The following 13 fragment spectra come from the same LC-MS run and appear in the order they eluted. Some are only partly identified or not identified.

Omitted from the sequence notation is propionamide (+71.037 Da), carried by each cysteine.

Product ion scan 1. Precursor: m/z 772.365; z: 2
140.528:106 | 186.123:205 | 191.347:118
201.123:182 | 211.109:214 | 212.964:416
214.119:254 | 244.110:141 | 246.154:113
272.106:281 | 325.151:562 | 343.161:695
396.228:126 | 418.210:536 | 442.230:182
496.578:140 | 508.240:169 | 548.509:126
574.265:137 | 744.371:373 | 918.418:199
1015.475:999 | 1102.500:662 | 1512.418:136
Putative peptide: EVNVSPCPTQPCK
How sure: 99%
Calculated mass: 1542.7170 Da; Explained intensity: 80%; Bond coverage: 6 of 12; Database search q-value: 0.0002; Protein: NPC intracellular cholesterol transporter 2 (NPC2, P79345); Organism: Bos taurus; Stretches of unproven order: E1-N3, P8-Q10, P11-K13
Ion assignments:
| m/z | ion |
|---|---|
| 418.210 | y3 |
| 744.371 | y6 |
| 918.418 | y7 |
| 1015.475 | y8 |
| 508.240 | y8++ |
| 1102.500 | y9 |
| 343.161 | b3 |
| 442.230 | b4 |
| 211.109 | b2-H2O |
| 325.151 | b3-H2O |
| 201.123 | a2 |
| 186.123 | internal VN-CO |
| 214.119 | internal VN |
| 244.110 | internal PC-CO |
| 272.106 | internal PC |

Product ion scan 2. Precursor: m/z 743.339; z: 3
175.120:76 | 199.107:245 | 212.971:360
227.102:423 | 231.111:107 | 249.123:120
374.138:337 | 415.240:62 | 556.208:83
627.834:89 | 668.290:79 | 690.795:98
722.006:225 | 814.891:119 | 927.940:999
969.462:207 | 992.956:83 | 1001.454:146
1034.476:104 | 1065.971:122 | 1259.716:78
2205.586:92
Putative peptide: PEM(ox)PENMEQEEVNIPNRR
How sure: 90%
Calculated mass: 2226.9998 Da; Explained intensity: 72%; Bond coverage: 6 of 17; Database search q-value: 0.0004; Protein: Methionine adenosyltransferase 2 subunit beta (MAT2B, A0AAA9T2W6); Organism: Bos taurus; Stretches of unproven order: P4-E5, N6-E8, Q9-R17
Ion assignments:
| m/z | ion |
|---|---|
| 175.120 | y1 |
| 627.834 | y10++ |
| 814.891 | y13++ |
| 927.940 | y15++ |
| 1001.454 | y16++ |
| 1065.971 | y17++ |
| 227.102 | b2 |
| 374.138 | b3 |
| 969.462 | y16-CH4SO++ |
| 992.956 | y16-NH3++ |
| 199.107 | a2 |
| 722.006 | p-CH4SO+++ |

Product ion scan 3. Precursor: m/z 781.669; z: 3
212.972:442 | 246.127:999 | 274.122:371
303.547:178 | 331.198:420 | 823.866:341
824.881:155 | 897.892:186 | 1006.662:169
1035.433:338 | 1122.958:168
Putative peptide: CVFEM(ox)PNENDKLNDM(ox)EPSK
How sure: 60%
Other candidates: something unlisted (40%)
Ion assignments:
| m/z | ion |
|---|---|
| 331.198 | y3 |
| 823.866 | y14++ |
| 1035.433 | y17++ |
| 274.122 | b2 |
| 246.127 | a2 |

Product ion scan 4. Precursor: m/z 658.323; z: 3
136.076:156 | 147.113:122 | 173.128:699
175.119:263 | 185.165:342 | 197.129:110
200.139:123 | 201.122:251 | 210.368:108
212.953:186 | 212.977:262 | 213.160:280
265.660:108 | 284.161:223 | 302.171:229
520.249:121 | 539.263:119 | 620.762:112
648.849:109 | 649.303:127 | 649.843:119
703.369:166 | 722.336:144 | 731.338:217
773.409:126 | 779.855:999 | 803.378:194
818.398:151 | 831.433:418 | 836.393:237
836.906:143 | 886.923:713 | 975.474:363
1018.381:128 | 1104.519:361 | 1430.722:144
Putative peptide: TVTLPENEDELEGTNRR
How sure: 90%
Calculated mass: 1971.9498 Da; Explained intensity: 46%; Bond coverage: 5 of 16; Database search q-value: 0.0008; Protein: DNA-directed RNA polymerase II subunit RPB2 (POLR2B, A5PJW8); Organism: Bos taurus; Stretches of unproven order: T1-V2, E6-R16
Ion assignments:
| m/z | ion |
|---|---|
| 175.119 | y1 |
| 731.338 | y12++ |
| 779.855 | y13++ |
| 836.393 | y14++ |
| 886.923 | y15++ |
| 201.122 | b2 |
| 302.171 | b3 |
| 722.336 | y12-H2O++ |
| 284.161 | b3-H2O |
| 173.128 | a2 |

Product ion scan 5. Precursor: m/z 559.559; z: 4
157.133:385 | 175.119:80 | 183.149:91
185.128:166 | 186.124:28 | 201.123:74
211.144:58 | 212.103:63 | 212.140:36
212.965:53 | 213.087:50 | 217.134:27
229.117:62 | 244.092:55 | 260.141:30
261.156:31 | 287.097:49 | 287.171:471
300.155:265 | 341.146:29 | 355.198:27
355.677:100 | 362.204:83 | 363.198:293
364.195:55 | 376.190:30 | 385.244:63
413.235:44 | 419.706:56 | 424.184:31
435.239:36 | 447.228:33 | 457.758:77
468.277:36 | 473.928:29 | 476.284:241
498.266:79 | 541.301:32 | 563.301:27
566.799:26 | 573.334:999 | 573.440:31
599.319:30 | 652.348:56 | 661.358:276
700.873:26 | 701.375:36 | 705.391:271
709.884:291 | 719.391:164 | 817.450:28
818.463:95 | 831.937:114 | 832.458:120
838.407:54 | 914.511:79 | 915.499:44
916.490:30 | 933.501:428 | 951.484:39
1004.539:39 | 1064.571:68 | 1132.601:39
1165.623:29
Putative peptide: TGKPNPDQLLKEPPFPLSTR
How sure: 99%
Calculated mass: 2234.2059 Da; Explained intensity: 58%; Bond coverage: 12 of 19; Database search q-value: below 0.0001; Protein: 3-hydroxyanthranilate 3,4-dioxygenase (HAAO, Q0VCA8); Organism: Bos taurus; Stretches of unproven order: T1-K3, P4-N5, P6-D7, K11-E12, P14-F15, S18-T19
Ion assignments:
| m/z | ion |
|---|---|
| 175.119 | y1 |
| 363.198 | y3 |
| 476.284 | y4 |
| 573.334 | y5 |
| 817.450 | y7 |
| 914.511 | y8 |
| 457.758 | y8++ |
| 287.171 | b3 |
| 498.266 | b5 |
| 355.677 | b7++ |
| 838.407 | b8 |
| 419.706 | b8++ |
| 951.484 | b9 |
| 1064.571 | b10 |
| 661.358 | b12++ |
| 709.884 | b13++ |
| 831.937 | b15++ |
| 652.348 | b12-H2O++ |
| 700.873 | b13-H2O++ |
| 701.375 | b13-NH3++ |
| 183.149 | internal PL-CO |
| 186.124 | internal GK |
| 201.123 | internal LS |
| 211.144 | internal PL |
| 212.103 | internal PN |
| 213.087 | internal PD |
| 244.092 | internal DQ |
| 341.146 | internal PDQ |
| 355.198 | internal KEP |
| 424.184 | internal PNPD |

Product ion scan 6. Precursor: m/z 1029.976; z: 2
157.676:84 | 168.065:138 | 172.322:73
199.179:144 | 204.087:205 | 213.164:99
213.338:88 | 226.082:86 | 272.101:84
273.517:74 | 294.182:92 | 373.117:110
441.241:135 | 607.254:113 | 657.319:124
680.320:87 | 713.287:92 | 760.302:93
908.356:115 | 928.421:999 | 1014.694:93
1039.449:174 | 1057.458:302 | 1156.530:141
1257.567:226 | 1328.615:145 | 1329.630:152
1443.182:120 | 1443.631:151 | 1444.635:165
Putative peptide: LIQNM(ox)DATVEPCTDFFK
How sure: 99%
Calculated mass: 2057.9438 Da; Explained intensity: 60%; Bond coverage: 9 of 16; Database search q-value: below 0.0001; Protein: Neprilysin (MME, E1BPL8); Organism: Bos taurus; Stretches of unproven order: L1-M5, P11-C12, T13-D14, F16-K17
Ion assignments:
| m/z | ion |
|---|---|
| 294.182 | y2 |
| 441.241 | y3 |
| 657.319 | y5 |
| 928.421 | y7 |
| 1057.458 | y8 |
| 1156.530 | y9 |
| 1257.567 | y10 |
| 1328.615 | y11 |
| 1443.631 | y12 |
| 1039.449 | y8-H2O |
| 199.179 | a2 |
| 1444.635 | y12 M+1 |

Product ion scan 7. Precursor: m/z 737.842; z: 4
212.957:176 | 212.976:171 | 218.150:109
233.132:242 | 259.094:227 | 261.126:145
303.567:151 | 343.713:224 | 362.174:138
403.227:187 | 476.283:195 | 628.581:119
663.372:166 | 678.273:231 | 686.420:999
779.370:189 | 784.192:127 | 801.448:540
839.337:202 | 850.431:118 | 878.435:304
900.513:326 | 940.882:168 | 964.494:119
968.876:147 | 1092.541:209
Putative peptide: M(ox)LTGSGDPKEEEEEEEELVDPLTTVR
How sure: 90%
Calculated mass: 2947.3492 Da; Explained intensity: 59%; Bond coverage: 8 of 25; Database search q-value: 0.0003; Protein: Cytochrome b-c1 complex subunit 6, mitochondrial (UQCRH, P00126); Organism: Bos taurus; Stretches of unproven order: M1-L2, G4-D7, P8-E15, E16-L18, P21-L22, T23-R26
Ion assignments:
| m/z | ion |
|---|---|
| 476.283 | y4 |
| 686.420 | y6 |
| 343.713 | y6++ |
| 801.448 | y7 |
| 900.513 | y8 |
| 261.126 | b2 |
| 362.174 | b3 |
| 678.273 | b7 |
| 839.337 | b15++ |
| 233.132 | a2 |
| 259.094 | internal EE |

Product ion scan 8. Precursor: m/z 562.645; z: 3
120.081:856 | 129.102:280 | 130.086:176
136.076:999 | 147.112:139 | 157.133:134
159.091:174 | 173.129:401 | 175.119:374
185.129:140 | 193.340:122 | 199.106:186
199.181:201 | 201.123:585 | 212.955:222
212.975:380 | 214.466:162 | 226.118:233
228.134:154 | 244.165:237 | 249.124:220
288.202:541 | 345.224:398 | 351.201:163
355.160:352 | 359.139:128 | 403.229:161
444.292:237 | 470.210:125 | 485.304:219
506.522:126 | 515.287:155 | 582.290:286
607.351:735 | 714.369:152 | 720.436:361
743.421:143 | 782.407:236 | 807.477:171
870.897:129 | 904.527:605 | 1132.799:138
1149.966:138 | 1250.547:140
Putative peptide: LSPEQLNPSIYVGLR
How sure: 99%
Calculated mass: 1684.9148 Da; Explained intensity: 54%; Bond coverage: 9 of 14; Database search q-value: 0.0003; Protein: Transcobalamin-2 (TCN2, Q58CU1); Organism: Bos taurus; Stretches of unproven order: L1-S2, P3-N7
Ion assignments:
| m/z | ion |
|---|---|
| 175.119 | y1 |
| 288.202 | y2 |
| 345.224 | y3 |
| 444.292 | y4 |
| 607.351 | y5 |
| 720.436 | y6 |
| 807.477 | y7 |
| 904.527 | y8 |
| 743.421 | y13++ |
| 201.123 | b2 |
| 782.407 | b7 |
| 173.129 | a2 |
| 228.134 | internal LN |
| 355.160 | internal PEQ |
| 582.290 | internal PEQLN |
| 136.076 | imm Y |

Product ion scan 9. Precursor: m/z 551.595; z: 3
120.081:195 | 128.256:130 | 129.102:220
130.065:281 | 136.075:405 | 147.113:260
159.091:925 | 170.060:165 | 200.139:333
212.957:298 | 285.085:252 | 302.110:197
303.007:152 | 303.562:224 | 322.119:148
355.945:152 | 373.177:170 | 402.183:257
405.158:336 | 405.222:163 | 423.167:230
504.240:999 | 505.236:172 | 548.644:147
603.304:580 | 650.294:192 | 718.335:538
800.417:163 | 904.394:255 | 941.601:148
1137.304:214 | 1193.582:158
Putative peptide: NICFTVWDVGGQDK
How sure: 90%
Calculated mass: 1651.7664 Da; Explained intensity: 58%; Bond coverage: 6 of 13; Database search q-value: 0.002; Stretches of unproven order: N1-C3, F4-T5, V6-W7, G10-D13
Ion assignments:
| m/z | ion |
|---|---|
| 147.113 | y1 |
| 504.240 | y5 |
| 603.304 | y6 |
| 718.335 | y7 |
| 402.183 | b3 |
| 650.294 | b5 |
| 129.102 | y1-H2O |
| 200.139 | a2 |
| 322.119 | internal CF |
| 405.158 | internal CFT-H2O |
| 423.167 | internal CFT |
| 120.081 | imm F |
| 159.091 | imm W |

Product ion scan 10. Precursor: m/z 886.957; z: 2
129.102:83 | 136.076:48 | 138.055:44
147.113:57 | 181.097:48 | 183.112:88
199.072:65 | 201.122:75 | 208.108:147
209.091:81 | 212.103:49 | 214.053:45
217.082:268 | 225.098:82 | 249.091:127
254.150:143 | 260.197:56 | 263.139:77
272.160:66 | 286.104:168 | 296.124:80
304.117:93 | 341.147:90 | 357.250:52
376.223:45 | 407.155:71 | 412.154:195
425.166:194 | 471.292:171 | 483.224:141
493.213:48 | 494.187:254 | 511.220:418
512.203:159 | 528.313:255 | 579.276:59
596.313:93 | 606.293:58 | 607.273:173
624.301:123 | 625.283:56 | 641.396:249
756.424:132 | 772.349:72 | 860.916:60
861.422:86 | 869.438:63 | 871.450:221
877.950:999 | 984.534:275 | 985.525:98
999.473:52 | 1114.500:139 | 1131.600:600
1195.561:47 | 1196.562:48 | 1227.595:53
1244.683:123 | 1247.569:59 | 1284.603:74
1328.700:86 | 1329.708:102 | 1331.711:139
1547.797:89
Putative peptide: QPSESIFLDDLGPNLK
How sure: 99%
Calculated mass: 1771.8992 Da; Explained intensity: 61%; Bond coverage: 12 of 15; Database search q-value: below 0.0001; Stretches of unproven order: Q1-P2, S3-E4, P13-N14
Ion assignments:
| m/z | ion |
|---|---|
| 147.113 | y1 |
| 260.197 | y2 |
| 471.292 | y4 |
| 528.313 | y5 |
| 641.396 | y6 |
| 756.424 | y7 |
| 871.450 | y8 |
| 984.534 | y9 |
| 1131.600 | y10 |
| 1244.683 | y11 |
| 1331.711 | y12 |
| 1547.797 | y14 |
| 129.102 | y1-H2O |
| 208.108 | b2-H2O |
| 209.091 | b2-NH3 |
| 296.124 | b3-NH3 |
| 425.166 | b4-NH3 |
| 512.203 | b5-NH3 |
| 624.301 | b6-H2O |
| 625.283 | b6-NH3 |
| 772.349 | b7-NH3 |
| 999.473 | b9-H2O |
| 1114.500 | b10-H2O |
| 1227.595 | b11-H2O |
| 1284.603 | b12-H2O |
| 877.950 | p-H2O++ |
| 183.112 | internal SI-H2O |
| 199.072 | internal SE-H2O |
| 201.122 | internal SI |
| 212.103 | internal PN |
| 217.082 | internal SE |

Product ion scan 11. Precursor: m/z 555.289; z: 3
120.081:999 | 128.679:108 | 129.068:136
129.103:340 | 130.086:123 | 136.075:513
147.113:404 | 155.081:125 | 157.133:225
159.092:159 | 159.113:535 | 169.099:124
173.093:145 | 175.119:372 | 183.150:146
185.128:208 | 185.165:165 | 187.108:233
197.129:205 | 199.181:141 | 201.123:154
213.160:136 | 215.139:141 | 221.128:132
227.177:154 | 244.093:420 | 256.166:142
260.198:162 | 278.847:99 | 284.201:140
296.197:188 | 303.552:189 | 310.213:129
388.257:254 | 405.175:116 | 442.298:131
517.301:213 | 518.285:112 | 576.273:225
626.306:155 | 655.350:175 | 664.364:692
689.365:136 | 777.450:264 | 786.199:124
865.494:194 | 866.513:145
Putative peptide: SVNELTDQIFEGALK
How sure: 99%
Calculated mass: 1662.8465 Da; Explained intensity: 44%; Bond coverage: 7 of 14; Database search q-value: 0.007; Protein: Unconventional myosin-VIIa (MYO7A, A0A3Q1LG56); Organism: Bos taurus; Stretches of unproven order: S1-V2, N3-Q8, G12-A13
Ion assignments:
| m/z | ion |
|---|---|
| 147.113 | y1 |
| 260.198 | y2 |
| 388.257 | y4 |
| 517.301 | y5 |
| 664.364 | y6 |
| 777.450 | y7 |
| 187.108 | b2 |
| 129.103 | y1-H2O |
| 130.086 | y1-NH3 |
| 169.099 | b2-H2O |
| 626.306 | b6-H2O |
| 159.113 | a2 |
| 405.175 | internal FEGA |
| 120.081 | imm F |

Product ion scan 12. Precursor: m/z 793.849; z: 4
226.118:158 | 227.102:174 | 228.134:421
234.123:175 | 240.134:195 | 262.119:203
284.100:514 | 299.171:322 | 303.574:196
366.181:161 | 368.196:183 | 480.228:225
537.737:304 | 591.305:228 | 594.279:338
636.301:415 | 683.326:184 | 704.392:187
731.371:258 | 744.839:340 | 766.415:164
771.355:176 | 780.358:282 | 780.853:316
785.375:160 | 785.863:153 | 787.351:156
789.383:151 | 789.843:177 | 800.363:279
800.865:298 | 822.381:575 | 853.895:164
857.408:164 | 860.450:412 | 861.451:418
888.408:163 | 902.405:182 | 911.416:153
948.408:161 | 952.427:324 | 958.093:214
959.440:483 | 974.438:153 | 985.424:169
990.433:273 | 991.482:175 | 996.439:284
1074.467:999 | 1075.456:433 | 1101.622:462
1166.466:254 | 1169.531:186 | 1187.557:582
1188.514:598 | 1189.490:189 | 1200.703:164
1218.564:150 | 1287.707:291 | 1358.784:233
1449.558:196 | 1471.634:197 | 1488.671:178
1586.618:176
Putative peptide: WNDYDRPEEFNFASDVLDHWTQMEK
How sure: 90%
Calculated mass: 3171.3669 Da; Explained intensity: 39%; Bond coverage: 9 of 24; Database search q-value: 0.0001; Protein: Acyl-coenzyme A synthetase ACSM1, mitochondrial (ACSM1, Q9BEA2); Organism: Bos taurus; Stretches of unproven order: W1-N2, D3-N11, S14-V16, T21-K25
Ion assignments:
| m/z | ion |
|---|---|
| 636.301 | y5 |
| 822.381 | y6 |
| 959.440 | y7 |
| 480.228 | y7++ |
| 1074.467 | y8 |
| 537.737 | y8++ |
| 1187.557 | y9 |
| 594.279 | y9++ |
| 1488.671 | y12 |
| 744.839 | y12++ |
| 780.358 | y13++ |
| 853.895 | y14++ |
| 958.093 | y23+++ |
| 1169.531 | y9-H2O |
| 771.355 | y13-H2O++ |
| 902.405 | y15-NH3++ |
| 284.100 | b2-NH3 |
| 1449.558 | b11-NH3 |
| 780.853 | y13++ M+1 |

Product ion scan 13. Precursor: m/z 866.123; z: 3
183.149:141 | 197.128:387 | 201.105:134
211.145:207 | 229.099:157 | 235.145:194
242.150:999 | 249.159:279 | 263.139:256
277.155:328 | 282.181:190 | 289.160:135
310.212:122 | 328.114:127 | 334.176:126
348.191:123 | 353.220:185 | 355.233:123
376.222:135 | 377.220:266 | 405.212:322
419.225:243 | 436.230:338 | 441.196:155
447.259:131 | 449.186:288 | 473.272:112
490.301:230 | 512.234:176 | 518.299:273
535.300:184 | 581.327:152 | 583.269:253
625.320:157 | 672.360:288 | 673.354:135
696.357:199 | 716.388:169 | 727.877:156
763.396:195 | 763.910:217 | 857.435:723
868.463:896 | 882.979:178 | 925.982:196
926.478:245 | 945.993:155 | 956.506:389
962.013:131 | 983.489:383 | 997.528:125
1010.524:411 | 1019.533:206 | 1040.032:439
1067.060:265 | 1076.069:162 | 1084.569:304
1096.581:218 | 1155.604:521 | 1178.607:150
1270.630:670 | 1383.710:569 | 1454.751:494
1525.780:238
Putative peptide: AAVYLLDDPLAALDAQVGQHVFNR
How sure: 99%
Calculated mass: 2595.3445 Da; Explained intensity: 72%; Bond coverage: 18 of 23; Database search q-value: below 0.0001; Protein: ATP-binding cassette sub-family C member 6 (ABCC6, G5E626); Organism: Bos taurus; Stretches of unproven order: A1-V3, P9-L10, G18-Q19, N23-R24
Ion assignments:
| m/z | ion |
|---|---|
| 289.160 | y2 |
| 436.230 | y3 |
| 535.300 | y4 |
| 672.360 | y5 |
| 857.435 | y7 |
| 956.506 | y8 |
| 1084.569 | y9 |
| 1155.604 | y10 |
| 1270.630 | y11 |
| 1383.710 | y12 |
| 1454.751 | y13 |
| 727.877 | y13++ |
| 1525.780 | y14 |
| 763.396 | y14++ |
| 868.463 | y16++ |
| 925.982 | y17++ |
| 983.489 | y18++ |
| 1040.032 | y19++ |
| 1096.581 | y20++ |
| 242.150 | b3 |
| 405.212 | b4 |
| 518.299 | b5 |
| 377.220 | a4 |
| 490.301 | a5 |
| 183.149 | internal PL-CO |
| 211.145 | internal PL |
| 235.145 | internal VY-CO |
| 249.159 | internal YL-CO |
| 263.139 | internal VY |
| 277.155 | internal YL |
| 282.181 | internal PLA |
| 328.114 | internal DDP |
| 334.176 | internal AVY |
| 353.220 | internal PLAA |
| 376.222 | internal VYL |
| 441.196 | internal LDDP |
| 447.259 | internal AVYL |
| 581.327 | internal PLAALD |
| 926.478 | y17++ M+1 |

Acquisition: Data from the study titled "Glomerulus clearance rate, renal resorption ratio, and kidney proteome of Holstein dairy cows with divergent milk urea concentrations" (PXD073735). The sample was obtained from Bos taurus. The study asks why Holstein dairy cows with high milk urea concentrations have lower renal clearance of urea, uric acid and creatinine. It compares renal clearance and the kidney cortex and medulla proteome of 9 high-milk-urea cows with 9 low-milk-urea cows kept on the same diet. Experimental condition: strain: German Holstein; material: kidney cortex and medulla; medium: total mixed ration, 15% crude protein. enzyme=trypsin. The experiment used Q Exactive HF as its mass spectrometer.